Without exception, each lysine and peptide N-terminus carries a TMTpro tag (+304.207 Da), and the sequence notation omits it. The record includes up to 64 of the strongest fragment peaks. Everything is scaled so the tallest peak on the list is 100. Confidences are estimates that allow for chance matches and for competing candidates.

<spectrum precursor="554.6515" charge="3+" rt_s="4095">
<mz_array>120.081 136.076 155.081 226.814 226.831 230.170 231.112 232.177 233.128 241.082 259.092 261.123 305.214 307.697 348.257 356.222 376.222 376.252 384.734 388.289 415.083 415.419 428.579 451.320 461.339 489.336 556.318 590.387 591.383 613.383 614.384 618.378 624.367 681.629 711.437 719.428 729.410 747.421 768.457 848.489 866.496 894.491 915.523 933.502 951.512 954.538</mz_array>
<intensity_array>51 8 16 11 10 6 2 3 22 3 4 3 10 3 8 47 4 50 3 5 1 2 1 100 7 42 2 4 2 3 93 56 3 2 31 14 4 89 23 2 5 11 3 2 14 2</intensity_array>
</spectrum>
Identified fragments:
451.320 → y1
614.384 → y2
307.697 → y2^2
711.437 → y3
356.222 → y3^2
768.457 → y4
384.734 → y4^2
915.523 → y5
376.252 → b1
489.336 → b2
618.378 → b3
747.421 → b4
894.491 → b5
951.512 → b6
376.222 → y4-17^2
729.410 → b4-18
933.502 → b6-18
348.257 → a1
461.339 → a2
590.387 → a3
719.428 → a4
866.496 → a5
155.081 → GP internal
233.128 → PY-28 internal
241.082 → EE-18 internal
259.092 → EE internal
261.123 → PY internal
120.081 → imm. F
136.076 → imm. Y
305.214 → tag ion
Call: AIEEFGPYK (confident, 99%)
Chemical formula: C66[13C]14H122N12[15N]4O21
Calculated mass: 1660.9322 Da
Intensity explained: 93%
Cleavages seen: 8 of 8
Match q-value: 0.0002
Residues the ladder does not order: none

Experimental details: The peptides come from proteins digested with trypsin. Note that the instrument was Orbitrap Fusion Lumos.